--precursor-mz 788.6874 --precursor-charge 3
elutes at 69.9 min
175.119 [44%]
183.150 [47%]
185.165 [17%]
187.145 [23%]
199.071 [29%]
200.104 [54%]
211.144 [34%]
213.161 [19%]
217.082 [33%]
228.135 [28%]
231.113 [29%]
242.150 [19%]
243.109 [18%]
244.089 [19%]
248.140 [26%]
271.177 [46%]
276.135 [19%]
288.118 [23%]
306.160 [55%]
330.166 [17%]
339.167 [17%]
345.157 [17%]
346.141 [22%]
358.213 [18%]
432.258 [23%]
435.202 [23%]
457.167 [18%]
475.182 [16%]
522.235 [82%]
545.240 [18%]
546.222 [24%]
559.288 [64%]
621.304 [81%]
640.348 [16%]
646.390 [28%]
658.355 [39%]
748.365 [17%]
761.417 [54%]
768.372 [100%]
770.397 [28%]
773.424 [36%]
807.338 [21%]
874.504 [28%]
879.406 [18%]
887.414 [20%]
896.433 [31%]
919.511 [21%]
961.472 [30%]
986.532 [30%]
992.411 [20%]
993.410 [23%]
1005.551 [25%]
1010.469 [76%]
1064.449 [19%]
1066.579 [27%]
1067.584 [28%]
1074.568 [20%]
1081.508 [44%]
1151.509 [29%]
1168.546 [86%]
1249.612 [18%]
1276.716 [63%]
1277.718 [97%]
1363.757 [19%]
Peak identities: y(1) +R = 175.119 | y(2) +M = 306.160 | y(3) +E = 435.202 | y(4) +S = 522.235 | y(5) +V = 621.304 | y(6) +F = 768.372 | y(7) +Q = 896.433 | y(8) +N = 1010.469 | y(9) +A = 1081.508 | y(10) +S = 1168.546 | b(2) +QF = 276.135 | y(7)-NH3 = 879.406 | y(10)-NH3 = 1151.509 | b(3)-H2O = 345.157 | b(3)-NH3 = 346.141 | b(4)-NH3 = 475.182 | b(5)-H2O = 545.240 | b(5)-NH3 = 546.222 | b(7)-H2O = 807.338 | b(9)-H2O = 992.411 | a(2) = 248.140 | internal SE-H2O = 199.071 | internal SE = 217.082 | internal NQ = 243.109 | internal SEA = 288.118 | b(9)-H2O 13C = 993.410
Proposed sequence: QFSEAFDQGWSANQFVSEMR (secure)
Elemental formula: C104H146N28O34S | Mass error: +5.4 ppm | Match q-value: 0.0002 | Order not fixed by the main ion series: Q1-F2, S3-W10

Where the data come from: Proteolytic enzyme: trypsin. Acquired with HCD fragmentation.